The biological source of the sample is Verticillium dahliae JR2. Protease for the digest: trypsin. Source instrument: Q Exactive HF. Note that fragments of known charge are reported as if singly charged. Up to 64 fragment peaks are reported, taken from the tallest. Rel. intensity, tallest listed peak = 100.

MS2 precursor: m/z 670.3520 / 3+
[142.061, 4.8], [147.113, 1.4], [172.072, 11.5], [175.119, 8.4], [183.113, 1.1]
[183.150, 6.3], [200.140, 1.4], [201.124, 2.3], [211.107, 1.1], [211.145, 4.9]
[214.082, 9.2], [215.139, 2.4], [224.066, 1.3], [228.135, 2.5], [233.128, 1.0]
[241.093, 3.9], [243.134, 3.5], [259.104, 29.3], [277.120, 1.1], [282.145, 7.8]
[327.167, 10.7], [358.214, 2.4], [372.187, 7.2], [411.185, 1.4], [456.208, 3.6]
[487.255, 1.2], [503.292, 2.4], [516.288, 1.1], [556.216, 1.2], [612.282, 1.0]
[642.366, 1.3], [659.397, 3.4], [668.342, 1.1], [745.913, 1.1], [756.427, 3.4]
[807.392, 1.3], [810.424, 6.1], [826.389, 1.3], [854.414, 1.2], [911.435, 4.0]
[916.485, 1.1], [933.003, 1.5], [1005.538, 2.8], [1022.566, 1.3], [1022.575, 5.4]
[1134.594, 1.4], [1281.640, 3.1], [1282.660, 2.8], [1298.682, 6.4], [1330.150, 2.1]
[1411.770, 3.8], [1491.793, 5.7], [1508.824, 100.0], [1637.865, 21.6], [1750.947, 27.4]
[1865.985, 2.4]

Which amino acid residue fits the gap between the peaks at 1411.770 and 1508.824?
The separation is 97.054, consistent with proline (P) at residue mass 97.053.

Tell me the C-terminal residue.
R (arginine).

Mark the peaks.
175.119 is y1 +R, 659.397 is y5, 1022.575 is y8 +SYI, 1298.682 is y10 +FE, 1411.770 is y11 +L, 1508.824 is y12 +P, 1637.865 is y13 +E, 1750.947 is y14 +L, 933.003 is y15²⁺ +N, 259.104 is b2 +[+57.0215]-SN, 372.187 is b3 +L, 642.366 is y5-NH3, 1134.594 is y9-NH3, 1491.793 is y12-NH3, 745.913 is y12-H2O²⁺, 810.424 is y13-H2O²⁺, 241.093 is b2-H2O, 183.150 is int PL-CO, 200.140 is int NL-CO, 211.145 is int PL, 215.139 is int IT, 228.135 is int NL, 243.134 is int LE, 277.120 is int FE, 358.214 is int PLF, 487.255 is int EPLF

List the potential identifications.
[+57.0215]-SNLEPLFESYITNLRR [85%]

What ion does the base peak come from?
Peak at m/z 1508.824, assigned y12: the last 12 residues (PLFESYITNLRR), charge 1+.